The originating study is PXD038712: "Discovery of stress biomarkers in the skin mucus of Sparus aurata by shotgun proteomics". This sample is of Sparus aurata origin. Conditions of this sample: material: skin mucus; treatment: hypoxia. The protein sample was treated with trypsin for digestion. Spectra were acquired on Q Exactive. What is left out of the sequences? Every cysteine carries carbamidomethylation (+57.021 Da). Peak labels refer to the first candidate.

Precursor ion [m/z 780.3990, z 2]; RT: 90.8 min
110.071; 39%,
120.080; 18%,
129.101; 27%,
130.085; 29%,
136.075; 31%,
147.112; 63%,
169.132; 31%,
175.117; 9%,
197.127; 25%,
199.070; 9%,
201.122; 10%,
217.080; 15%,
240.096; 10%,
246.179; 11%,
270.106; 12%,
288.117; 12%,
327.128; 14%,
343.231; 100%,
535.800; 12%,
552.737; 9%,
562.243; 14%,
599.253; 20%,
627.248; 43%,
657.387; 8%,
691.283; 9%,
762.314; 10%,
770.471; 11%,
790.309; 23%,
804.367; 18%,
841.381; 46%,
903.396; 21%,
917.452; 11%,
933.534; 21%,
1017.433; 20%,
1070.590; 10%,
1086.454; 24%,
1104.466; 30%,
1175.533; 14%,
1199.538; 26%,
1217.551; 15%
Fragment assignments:
- 147.112: y1 +K
- 246.179: y2 +V
- 343.231: y3 +P
- 657.387: y6 +NSL
- 770.471: y7 +L
- 933.534: y8 +Y
- 1070.590: y9 +H
- 535.800: y9^2
- 240.096: b2 +(pyro)-QQ
- 327.128: b3 +S
- 627.248: b5 +YH
- 790.309: b6 +Y
- 903.396: b7 +L
- 1017.433: b8 +N
- 1104.466: b9 +S
- 552.737: b9^2
- 1217.551: b10 +L
- 129.101: y1-H2O
- 130.085: y1-NH3
- 1086.454: b9-H2O
- 1199.538: b10-H2O
- 599.253: a5
- 762.314: a6
- 169.132: PV-CO internal
- 197.127: PV internal
- 201.122: SL internal
- 110.071: H immonium
- 136.075: Y immonium
Candidate sequences:
#1 (pyro)-QQSYHYLNSLPVK, 99%
Modifications: cyclisation to pyroglutamate on the N-terminus; Backbone bonds with an ion: 11 of 12; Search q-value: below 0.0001; Neutral mass: 1558.783 Da; Residues whose order the peaks leave open: Q1-Q2
Further peaks fit a co-eluting peptide: ASEVEEILEGNDEK, charge 2, m/z 781.37; its peaks: b3 288.117, y5 562.243, y6 691.283, y7 804.367, y8 917.452, y10 1175.533